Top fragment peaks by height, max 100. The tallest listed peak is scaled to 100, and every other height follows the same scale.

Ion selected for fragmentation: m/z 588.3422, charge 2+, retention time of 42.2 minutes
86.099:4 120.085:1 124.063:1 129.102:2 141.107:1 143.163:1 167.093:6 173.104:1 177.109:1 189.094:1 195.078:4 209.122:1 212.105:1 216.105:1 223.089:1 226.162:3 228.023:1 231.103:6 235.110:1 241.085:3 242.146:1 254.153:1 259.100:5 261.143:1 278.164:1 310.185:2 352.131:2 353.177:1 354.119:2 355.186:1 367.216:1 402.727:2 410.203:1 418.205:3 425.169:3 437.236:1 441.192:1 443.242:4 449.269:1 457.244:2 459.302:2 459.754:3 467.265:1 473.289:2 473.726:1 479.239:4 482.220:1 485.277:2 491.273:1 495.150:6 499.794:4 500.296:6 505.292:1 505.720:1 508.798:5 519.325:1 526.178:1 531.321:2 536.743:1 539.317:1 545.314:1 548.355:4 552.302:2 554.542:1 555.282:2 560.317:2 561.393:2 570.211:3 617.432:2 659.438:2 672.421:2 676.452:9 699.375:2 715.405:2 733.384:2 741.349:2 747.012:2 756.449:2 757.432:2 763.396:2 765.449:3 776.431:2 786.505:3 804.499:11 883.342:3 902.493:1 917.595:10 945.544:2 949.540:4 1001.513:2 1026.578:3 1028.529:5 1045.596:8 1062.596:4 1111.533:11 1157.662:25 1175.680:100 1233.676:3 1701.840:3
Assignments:
  548.355 y4
  676.452 y5
  917.595 y7
  459.302 y7++
  241.085 b2-H2O
  482.220 b4-H2O
  457.244 b7-H2O++
  1026.578 b8-H2O
  1175.680 parent
  86.099 imm. L/I
First choice: EELQKRFIL
Est. probability: 0.90
PTMs: none | Explained intensity: 36% | Cleavages seen: 3 of 8 | Protein: Proteasome subunit beta type-2 (PSMB2, P49721) | Protein positions: 165-173 | Order not fixed by the main ion series: L3-Q4, R6-L9

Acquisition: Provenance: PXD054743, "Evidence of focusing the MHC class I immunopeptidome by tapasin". The sample analysed here came from Homo sapiens. The sample: strain: LCL 721.220; material: B-lymphoblast cell line; genotype: HLA-B*44:05 with tapasin; extract: MHC class I immunoaffinity purified peptides, acid eluted; fraction: 2. These are peptides measured without any protease digest. Instrument for these spectra: TripleTOF 5600.